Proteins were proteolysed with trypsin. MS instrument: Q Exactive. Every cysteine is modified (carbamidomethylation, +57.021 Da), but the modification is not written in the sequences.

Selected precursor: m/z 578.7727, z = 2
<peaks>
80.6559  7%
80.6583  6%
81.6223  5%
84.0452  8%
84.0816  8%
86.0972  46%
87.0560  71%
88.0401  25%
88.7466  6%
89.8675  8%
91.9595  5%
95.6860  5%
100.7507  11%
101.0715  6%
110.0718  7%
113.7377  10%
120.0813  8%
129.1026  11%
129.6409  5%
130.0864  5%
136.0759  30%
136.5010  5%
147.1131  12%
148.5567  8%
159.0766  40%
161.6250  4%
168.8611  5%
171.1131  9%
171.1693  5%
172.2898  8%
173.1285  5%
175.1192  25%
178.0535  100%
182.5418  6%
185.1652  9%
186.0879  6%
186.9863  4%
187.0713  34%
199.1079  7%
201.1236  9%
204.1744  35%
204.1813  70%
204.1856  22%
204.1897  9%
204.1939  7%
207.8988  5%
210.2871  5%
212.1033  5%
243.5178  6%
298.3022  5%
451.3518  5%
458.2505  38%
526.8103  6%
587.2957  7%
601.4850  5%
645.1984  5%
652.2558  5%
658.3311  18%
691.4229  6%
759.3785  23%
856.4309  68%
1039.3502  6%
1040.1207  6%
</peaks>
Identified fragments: Imm-N at 87.0560; y7 at 856.4309; a2 at 159.0766; y3 at 458.2505; b2 at 187.0713; y1 at 175.1192; a1 at 88.0401; y6 at 759.3785; y5 at 658.3311; Imm-E-H2O at 84.0452; y4 at 587.2957
Best hit: DANPTAEPWR (0.99)
PTMs: none | Bonds covered: 7 of 9 | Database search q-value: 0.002 | Observed mass: 1155.531 Da | Specificity: one end was not made by the enzyme | Residues whose order the peaks leave open: D1-A2, P8-W9